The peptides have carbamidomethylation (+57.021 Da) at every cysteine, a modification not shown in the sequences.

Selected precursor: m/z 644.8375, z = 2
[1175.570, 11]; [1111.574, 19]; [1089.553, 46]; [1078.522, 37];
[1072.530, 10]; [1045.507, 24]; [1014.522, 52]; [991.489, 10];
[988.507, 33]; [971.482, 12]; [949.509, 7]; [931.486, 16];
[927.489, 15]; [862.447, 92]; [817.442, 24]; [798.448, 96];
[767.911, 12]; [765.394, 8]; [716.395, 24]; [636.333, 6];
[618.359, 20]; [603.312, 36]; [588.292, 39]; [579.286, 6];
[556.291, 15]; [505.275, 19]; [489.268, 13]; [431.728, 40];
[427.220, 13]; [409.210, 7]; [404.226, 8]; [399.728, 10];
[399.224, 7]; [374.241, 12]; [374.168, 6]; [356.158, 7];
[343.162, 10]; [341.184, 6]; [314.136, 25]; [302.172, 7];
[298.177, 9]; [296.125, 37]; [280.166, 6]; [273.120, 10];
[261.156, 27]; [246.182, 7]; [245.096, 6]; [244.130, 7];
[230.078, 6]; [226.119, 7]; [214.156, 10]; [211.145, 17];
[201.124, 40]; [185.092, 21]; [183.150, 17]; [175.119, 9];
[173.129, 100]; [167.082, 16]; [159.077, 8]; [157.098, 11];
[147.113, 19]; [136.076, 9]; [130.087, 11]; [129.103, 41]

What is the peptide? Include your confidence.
{"IPSEPM(ox)LTQTR": "good"}

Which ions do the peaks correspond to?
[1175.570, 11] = y10; [1111.574, 19] = y10-CH4SO; [1089.553, 46] = ?; [1078.522, 37] = y9;
[1072.530, 10] = ?; [1045.507, 24] = ?; [1014.522, 52] = y9-CH4SO; [991.489, 10] = y8;
[988.507, 33] = ?; [971.482, 12] = ?; [949.509, 7] = b9-CH4SO; [931.486, 16] = ?;
[927.489, 15] = y8-CH4SO; [862.447, 92] = y7; [817.442, 24] = ?; [798.448, 96] = y7-CH4SO;
[767.911, 12] = ?; [765.394, 8] = y6; [716.395, 24] = ?; [636.333, 6] = ?;
[618.359, 20] = y5; [603.312, 36] = ?; [588.292, 39] = y10++; [579.286, 6] = y10-H2O++;
[556.291, 15] = y10-CH4SO++; [505.275, 19] = y4; [489.268, 13] = ?; [431.728, 40] = y7++;
[427.220, 13] = b4; [409.210, 7] = b4-H2O; [404.226, 8] = y3; [399.728, 10] = y7-CH4SO++;
[399.224, 7] = a4; [374.241, 12] = ?; [374.168, 6] = ?; [356.158, 7] = ?;
[343.162, 10] = ?; [341.184, 6] = ?; [314.136, 25] = internal PSE; [302.172, 7] = ?;
[298.177, 9] = b3; [296.125, 37] = internal PSE-H2O; [280.166, 6] = b3-H2O; [273.120, 10] = ?;
[261.156, 27] = ?; [246.182, 7] = ?; [245.096, 6] = ?; [244.130, 7] = ?;
[230.078, 6] = ?; [226.119, 7] = ?; [214.156, 10] = ?; [211.145, 17] = b2;
[201.124, 40] = ?; [185.092, 21] = ?; [183.150, 17] = a2; [175.119, 9] = y1;
[173.129, 100] = ?; [167.082, 16] = ?; [159.077, 8] = ?; [157.098, 11] = ?;
[147.113, 19] = ?; [136.076, 9] = ?; [130.087, 11] = ?; [129.103, 41] = ?